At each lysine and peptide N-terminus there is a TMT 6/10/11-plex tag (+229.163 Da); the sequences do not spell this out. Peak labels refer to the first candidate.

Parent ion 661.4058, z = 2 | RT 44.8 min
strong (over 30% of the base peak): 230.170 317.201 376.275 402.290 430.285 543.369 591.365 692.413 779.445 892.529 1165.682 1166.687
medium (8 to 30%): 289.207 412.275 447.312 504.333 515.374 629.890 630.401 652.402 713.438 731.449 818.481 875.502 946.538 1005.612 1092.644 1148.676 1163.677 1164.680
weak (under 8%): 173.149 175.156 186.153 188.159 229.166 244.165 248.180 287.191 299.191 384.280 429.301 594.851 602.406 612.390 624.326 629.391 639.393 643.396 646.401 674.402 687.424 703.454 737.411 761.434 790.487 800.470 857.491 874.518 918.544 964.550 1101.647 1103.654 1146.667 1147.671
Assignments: 230.170 tag ion, 289.207 a(1)+, 317.201 b(1)+, 376.275 y(1)+, 402.290 a(2)+, 412.275 b(2)-H2O+, 429.301 y(2)-H2O+, 430.285 b(2)+, 447.312 y(2)+, 504.333 y(3)+, 515.374 a(3)+, 543.369 b(3)+, 591.365 y(4)+, 602.406 a(4)+, 612.390 b(4)-H2O+, 630.401 b(4)+, 652.402 prec-H2O++, 674.402 y(5)-H2O+, 692.413 y(5)+, 703.454 a(5)+, 713.438 b(5)-H2O+, 731.449 b(5)+, 761.434 y(6)-H2O+, 779.445 y(6)+, 790.487 a(6)+, 800.470 b(6)-H2O+, 818.481 b(6)+, 857.491 b(7)-H2O+, 874.518 y(7)-H2O+, 875.502 b(7)+, 892.529 y(7)+, 918.544 a(8)+, 946.538 b(8)+, 1005.612 y(8)+
Peptide matches:
- SIISTSGAK	0.99
PTMs: only the fixed ones; Elemental formula: C52[13C]8H106N12[15N]2O18; Monoisotopic mass: 1320.8019 Da; Precursor error: -3.6 ppm; Share of listed intensity explained: 72%; Backbone bonds with an ion: 8 of 8; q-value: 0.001; From protein: Large ribosomal subunit protein mL45 (mRpL45, Q9VCX3); Taxon: Drosophila melanogaster; Observed mass: 1320.797 Da

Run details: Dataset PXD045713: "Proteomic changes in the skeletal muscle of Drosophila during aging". The sample is from Drosophila melanogaster. Sample details: run type: fraction series; strain: w1118; material: thorax (skeletal muscle), male; mixed conditions: age 1 week and 8 weeks; fraction: 3. enzyme=trypsin. Fragment spectra were generated by HCD and measured on Orbitrap Fusion.